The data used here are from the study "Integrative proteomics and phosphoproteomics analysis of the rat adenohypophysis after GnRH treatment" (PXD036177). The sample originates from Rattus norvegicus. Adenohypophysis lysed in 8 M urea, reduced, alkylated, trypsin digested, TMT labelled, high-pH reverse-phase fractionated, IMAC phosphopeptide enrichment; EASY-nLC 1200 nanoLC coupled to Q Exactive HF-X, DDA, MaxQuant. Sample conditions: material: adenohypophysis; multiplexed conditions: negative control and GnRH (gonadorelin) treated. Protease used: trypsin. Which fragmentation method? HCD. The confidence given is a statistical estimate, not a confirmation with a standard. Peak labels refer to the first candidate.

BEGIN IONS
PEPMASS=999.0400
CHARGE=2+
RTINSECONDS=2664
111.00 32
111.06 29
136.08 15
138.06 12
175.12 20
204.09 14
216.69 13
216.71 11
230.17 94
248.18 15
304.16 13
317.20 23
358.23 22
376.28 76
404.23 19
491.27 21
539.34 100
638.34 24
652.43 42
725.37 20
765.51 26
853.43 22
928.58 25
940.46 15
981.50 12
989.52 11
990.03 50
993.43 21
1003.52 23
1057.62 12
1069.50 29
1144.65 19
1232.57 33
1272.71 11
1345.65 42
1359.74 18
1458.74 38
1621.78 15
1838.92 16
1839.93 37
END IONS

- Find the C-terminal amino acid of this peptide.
  Lysine, K.

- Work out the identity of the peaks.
  539.34,y2
230.17,tag ion
376.28,y1
990.03,parent-H2O 2+
652.43,y3
1345.65,b10
1458.74,b11
1232.57,b9
1069.50,b8
765.51,y4
928.58,y5
638.34,b4
317.20,b1
853.43,b6
491.27,b3
725.37,b5
404.23,b2
1144.65,y7
1359.74,y9
136.08,imm Y
940.46,b7
1057.62,y6
1272.71,y8

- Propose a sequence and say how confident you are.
  [TMT6plex]-SSSFSQSEYLIYK[TMT6plex], 99%

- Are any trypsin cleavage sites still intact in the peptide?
  Zero missed sites.

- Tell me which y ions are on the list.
  y1, y2, y3, y4, y5, y6, y7, y8 and y9.

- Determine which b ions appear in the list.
  b1, b2, b3, b4, b5, b6, b7, b8, b9, b10 and b11.